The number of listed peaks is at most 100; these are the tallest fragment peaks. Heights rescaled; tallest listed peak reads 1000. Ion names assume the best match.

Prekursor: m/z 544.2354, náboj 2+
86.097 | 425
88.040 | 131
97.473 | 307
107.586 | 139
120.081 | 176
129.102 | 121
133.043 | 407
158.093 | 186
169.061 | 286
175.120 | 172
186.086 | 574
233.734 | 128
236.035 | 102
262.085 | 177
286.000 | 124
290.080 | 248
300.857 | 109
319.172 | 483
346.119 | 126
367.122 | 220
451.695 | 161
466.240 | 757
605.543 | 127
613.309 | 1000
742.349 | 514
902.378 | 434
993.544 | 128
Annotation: nothing assigned
Sequences that fit: unidentified
Measured neutral mass: 1086.456 Da

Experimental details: Sample from Homo sapiens. Acquired on Q Exactive.